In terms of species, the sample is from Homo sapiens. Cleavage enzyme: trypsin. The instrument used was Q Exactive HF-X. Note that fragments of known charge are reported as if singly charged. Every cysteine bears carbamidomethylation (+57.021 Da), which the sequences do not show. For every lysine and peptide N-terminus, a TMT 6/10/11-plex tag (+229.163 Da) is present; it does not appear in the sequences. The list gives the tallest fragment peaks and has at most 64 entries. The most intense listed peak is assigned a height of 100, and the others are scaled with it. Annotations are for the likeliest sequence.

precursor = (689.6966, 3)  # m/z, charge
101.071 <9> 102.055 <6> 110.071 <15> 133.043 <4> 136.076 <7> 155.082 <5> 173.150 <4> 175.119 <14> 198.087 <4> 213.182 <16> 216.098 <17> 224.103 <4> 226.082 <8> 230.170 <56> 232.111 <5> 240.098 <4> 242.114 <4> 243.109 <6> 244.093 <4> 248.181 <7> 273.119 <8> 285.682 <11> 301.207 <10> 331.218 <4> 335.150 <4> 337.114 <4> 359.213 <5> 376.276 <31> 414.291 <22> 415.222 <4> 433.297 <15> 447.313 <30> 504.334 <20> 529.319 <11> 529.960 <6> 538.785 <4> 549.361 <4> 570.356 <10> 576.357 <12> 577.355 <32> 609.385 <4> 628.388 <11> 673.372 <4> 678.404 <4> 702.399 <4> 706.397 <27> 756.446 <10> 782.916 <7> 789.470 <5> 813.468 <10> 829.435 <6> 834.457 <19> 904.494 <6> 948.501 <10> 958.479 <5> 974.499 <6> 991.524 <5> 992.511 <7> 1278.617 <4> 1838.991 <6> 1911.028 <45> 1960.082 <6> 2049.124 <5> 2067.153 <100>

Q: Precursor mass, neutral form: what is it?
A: A neutral mass of 2066.068 Da follows from (m/z − 1.00728) × 3.

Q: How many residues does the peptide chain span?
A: It contains 14 residues.

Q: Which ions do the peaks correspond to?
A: 376.276: y1, 447.313: y2, 576.357: y3, 789.470: y5, 904.494: y6, 991.524: y7, 301.207: b1, 414.291: b2, 577.355: b3, 706.397: b4, 834.457: b5, 948.501: b6, 1278.617: b9, 673.372: y4-NH3, 974.499: y7-NH3, 549.361: a3, 678.404: a4, 101.071: imm(Q), 102.055: imm(E), 136.076: imm(Y), 230.170: intact tag

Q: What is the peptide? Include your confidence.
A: ALYEQNQSDVNEAK
Conf.: firm
Lower-ranked matches: none close

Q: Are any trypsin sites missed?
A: Count: 0.

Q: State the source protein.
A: DNA replication complex GINS protein PSF1 (GINS1, Q14691), residues 38 to 51.